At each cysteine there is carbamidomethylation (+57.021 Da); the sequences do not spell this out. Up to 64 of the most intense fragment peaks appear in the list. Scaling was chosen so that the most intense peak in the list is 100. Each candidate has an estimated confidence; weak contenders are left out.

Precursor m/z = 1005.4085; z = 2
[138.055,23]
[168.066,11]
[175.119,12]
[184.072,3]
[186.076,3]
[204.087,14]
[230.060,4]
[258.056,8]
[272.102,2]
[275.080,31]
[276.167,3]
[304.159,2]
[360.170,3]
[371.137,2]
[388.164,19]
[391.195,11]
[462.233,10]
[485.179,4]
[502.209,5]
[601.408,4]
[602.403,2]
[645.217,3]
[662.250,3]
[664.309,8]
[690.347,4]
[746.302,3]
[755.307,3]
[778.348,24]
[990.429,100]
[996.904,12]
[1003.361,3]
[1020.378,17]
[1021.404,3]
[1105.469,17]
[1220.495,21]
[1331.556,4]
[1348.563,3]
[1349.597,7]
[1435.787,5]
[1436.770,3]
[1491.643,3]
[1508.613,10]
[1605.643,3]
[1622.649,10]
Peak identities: 175.119 y1, 258.056 b2-NH3, 275.080 b2, 304.159 y2, 360.170 a3, 371.137 b3-NH3, 388.164 b3, 391.195 y3, 485.179 b4-NH3, 502.209 b4, 645.217 b5-NH3, 662.250 b5, 664.309 y5, 746.302 y12-NH3(2+), 778.348 y6, 990.429 y8, 996.904 p-NH3(2+), 1003.361 b8-NH3, 1020.378 b8, 1105.469 y9, 1220.495 y10, 1331.556 y11-NH3, 1348.563 y11, 1508.613 y12, 1605.643 y13-NH3, 1622.649 y13
Best candidate: CNLNCKDDPDNCISER - 99%
Modifications: only the fixed ones
Chemical formula: C76H124N26O32S3
Calculated mass: 2008.8037 Da
Precursor mass error: -0.6 ppm
Matched intensity: 76%
Bond coverage: 12 of 15
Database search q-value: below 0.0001
Protein's organism: Dreissena polymorpha
Precursor neutral mass: 2008.802 Da
Order not shown by the fragments: C1-N2, P9-D10, C12-I13

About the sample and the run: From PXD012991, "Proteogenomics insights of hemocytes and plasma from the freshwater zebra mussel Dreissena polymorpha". Organism of origin: Dreissena polymorpha. enzyme=trypsin. The measurements were made on Q Exactive.